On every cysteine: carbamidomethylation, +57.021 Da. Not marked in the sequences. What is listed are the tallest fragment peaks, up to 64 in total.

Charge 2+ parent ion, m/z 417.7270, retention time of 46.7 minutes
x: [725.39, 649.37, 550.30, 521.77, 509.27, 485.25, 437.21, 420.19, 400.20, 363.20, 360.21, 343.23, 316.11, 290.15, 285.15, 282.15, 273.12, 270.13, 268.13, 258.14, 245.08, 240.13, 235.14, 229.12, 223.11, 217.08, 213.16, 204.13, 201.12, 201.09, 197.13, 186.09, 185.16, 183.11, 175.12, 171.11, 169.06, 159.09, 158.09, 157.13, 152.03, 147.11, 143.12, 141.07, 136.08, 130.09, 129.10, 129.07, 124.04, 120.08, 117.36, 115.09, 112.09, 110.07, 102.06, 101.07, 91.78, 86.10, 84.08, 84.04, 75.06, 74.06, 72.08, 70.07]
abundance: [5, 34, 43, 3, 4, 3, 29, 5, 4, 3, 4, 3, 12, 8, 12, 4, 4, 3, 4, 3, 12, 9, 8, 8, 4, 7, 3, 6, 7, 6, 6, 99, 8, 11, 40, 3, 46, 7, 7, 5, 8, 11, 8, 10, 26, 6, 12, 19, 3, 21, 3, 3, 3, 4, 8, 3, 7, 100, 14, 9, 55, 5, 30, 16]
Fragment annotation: immonium L/I (86.10); b(2) (186.09); b(2)-17 (169.06); y(4) (550.30); y(1) (175.12); y(5) (649.37); immonium V (72.08); y(3) (437.21); immonium F (120.08); b(3) (285.15); immonium Q-17 (84.04); y(2) (290.15); internal-VL-28 (185.16); a(2) (158.09); y(3)-17 (420.19); y(2)-17 (273.12); immonium R-17 (112.09); internal-VL (213.16); immonium Q (101.07)
Candidates, best first:
1. GQVLFDR (prob. 99%)
Calculated mass: 833.4396 Da | Bond coverage: 5 of 6 | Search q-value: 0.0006 | Source protein: Band 4.1-like protein 2 (Epb41l2, O70318) | Species: Mus musculus | Neutral mass: 833.439 Da

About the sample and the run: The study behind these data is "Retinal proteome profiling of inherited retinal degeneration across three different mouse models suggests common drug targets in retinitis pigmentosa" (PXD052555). Taxonomy: Mus musculus. Sample details: material: retina; genotype: wild type; health: healthy; time: postnatal day 38; setting: dark rearing to postnatal day 28, then cyclic light rearing for 9 days; sex: male. The protease here was trypsin. The measurements used Q Exactive as the mass spectrometer and HCD for fragmentation.